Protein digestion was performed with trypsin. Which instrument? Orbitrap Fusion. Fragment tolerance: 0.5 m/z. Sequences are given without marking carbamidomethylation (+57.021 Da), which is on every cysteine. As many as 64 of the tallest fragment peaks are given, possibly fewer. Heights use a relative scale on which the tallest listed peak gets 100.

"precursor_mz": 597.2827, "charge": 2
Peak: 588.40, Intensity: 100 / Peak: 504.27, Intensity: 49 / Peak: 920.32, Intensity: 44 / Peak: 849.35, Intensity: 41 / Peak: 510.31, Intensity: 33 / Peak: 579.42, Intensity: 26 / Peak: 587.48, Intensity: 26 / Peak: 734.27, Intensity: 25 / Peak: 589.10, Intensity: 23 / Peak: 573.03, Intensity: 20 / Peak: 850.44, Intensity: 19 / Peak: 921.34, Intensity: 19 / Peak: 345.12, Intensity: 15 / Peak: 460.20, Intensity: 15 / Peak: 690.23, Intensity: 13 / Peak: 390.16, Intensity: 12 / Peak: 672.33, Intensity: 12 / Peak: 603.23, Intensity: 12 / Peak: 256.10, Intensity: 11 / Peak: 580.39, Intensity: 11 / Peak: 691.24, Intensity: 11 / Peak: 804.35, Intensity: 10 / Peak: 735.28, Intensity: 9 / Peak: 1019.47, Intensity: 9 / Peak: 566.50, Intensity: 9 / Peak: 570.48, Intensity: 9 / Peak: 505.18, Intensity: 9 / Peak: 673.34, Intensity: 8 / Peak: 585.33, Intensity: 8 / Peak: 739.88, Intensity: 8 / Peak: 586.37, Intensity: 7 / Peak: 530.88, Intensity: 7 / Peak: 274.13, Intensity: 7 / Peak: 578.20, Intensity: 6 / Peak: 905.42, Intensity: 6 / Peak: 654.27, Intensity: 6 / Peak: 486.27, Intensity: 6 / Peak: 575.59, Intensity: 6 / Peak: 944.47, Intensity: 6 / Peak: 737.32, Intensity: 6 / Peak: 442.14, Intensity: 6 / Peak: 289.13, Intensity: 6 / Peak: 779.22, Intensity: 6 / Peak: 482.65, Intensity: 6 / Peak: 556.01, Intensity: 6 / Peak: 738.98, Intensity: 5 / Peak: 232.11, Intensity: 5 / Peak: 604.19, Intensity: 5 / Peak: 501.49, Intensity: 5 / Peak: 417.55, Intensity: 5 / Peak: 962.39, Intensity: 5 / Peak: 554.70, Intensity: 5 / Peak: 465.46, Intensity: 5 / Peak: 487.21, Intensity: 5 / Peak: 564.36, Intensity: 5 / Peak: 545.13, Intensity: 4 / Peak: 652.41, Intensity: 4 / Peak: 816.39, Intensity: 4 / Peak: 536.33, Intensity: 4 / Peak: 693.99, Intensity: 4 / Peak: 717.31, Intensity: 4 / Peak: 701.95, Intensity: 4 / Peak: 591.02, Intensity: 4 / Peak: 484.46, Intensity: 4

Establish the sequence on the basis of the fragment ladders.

The precursor's neutral mass is 1192.551 Da, given m/z 597.2827 and charge 2+.

y ladder, starting at 19.018 for water plus a proton, read from the C-terminus:
y2 232.11: +213.09 = maybe G + R, or N + V; order not shown
y3 289.13: +57.02 = G
y4 390.16: +101.03 = T
y5 504.27: +114.11 = N
y6 603.23: +98.96 = V
y7 734.27: +131.04 = M
y8 849.35: +115.08 = D
y9 920.32: +70.97 = A
y10 1019.47: +99.15 = V
Last y ion to whole peptide (MH+): 174.09 = possibly S + S

The b ions, taken from the N-terminus, build up from a proton (1.007):
b? 274.13: +273.12 = maybe C(+57.02) + L/I, or S + W; order not shown
b? 345.12: +70.99 = A
b? 460.20: +115.08 = D
b? 690.23: +230.03 = maybe D + D, or E + T, or M + V; order not shown
b? 804.35: +114.12 = N
b? 905.42: +101.07 = T
b? 962.39: +56.97 = G
Delta (MH+ - H2O - last b): 213.16 = maybe G + R, or N + V; order not shown

Reading, N- to C-terminus: [174.09 Da]VADMVNTG[213.09 Da] (unresolved stretches are given as masses).

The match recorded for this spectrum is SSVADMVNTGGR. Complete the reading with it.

174.09: SS, 174.064 by calculation
213.09: GR, 213.123 by calculation
The whole peptide comes to 1192.551 Da, against 1192.551 measured.

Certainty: 0.99
Assignments: 232.11 -> y2, 256.10 -> b3-H2O, 274.13 -> b3, 289.13 -> y3, 345.12 -> b4, 390.16 -> y4, 442.14 -> b5-H2O, 460.20 -> b5, 486.27 -> y5-H2O, 504.27 -> y5, 505.18 -> y5 isotope, 510.31 -> y10^2+, 585.33 -> y6-H2O, 588.40 -> precursor-H2O^2+, 603.23 -> y6, 604.19 -> y6 isotope, 672.33 -> b7-H2O, 690.23 -> b7, 717.31 -> y7-NH3, 734.27 -> y7, 735.28 -> y7 isotope, 804.35 -> b8, 849.35 -> y8, 850.44 -> y8 isotope, 905.42 -> b9, 920.32 -> y9, 921.34 -> y9 isotope, 944.47 -> b10-H2O, 962.39 -> b10, 1019.47 -> y10